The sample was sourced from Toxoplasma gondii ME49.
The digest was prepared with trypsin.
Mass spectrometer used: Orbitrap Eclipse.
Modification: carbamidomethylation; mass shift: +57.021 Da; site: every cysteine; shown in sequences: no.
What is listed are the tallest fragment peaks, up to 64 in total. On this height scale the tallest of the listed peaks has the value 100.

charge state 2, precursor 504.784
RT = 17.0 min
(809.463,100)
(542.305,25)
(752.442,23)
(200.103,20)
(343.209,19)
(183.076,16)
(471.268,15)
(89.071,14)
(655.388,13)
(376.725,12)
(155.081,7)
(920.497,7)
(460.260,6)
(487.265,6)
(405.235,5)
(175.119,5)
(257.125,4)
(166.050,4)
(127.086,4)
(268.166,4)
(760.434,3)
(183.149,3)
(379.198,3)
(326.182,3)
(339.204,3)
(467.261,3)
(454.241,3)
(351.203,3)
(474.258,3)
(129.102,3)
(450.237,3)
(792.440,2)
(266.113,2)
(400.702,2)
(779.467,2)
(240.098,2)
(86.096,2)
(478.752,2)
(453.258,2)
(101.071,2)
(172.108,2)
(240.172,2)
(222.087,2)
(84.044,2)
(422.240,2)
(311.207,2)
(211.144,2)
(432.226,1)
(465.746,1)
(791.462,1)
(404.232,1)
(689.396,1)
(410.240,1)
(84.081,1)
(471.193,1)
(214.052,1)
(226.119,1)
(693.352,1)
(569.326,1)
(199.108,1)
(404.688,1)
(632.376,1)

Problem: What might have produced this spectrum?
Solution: AQGPLAQPAR (99%)

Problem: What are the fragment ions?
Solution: {"y1": 175.119, "y3": 343.209, "y4": 471.268, "y5": 542.305, "y6": 655.388, "y7": 752.442, "y7^2+": 376.725, "y8": 809.463, "y8^2+": 405.235, "b2": 200.103, "b3": 257.125, "b5": 467.261, "y3-NH3": 326.182, "y4-H2O": 453.258, "y4-NH3": 454.241, "y8-NH3": 792.440, "y9-NH3": 920.497, "b2-NH3": 183.076, "b3-NH3": 240.098, "b5-NH3": 450.237, "a2": 172.108, "internal GP-CO": 127.086, "internal GP": 155.081, "internal PL-CO": 183.149, "internal PL": 211.144, "internal QP": 226.119, "internal GPL": 268.166, "internal GPLA": 339.204, "internal PLAQ": 410.240, "imm. Q-NH3": 84.044, "imm. L/I": 86.096, "imm. Q": 101.071}

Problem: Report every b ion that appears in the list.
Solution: b2, b3 and b5.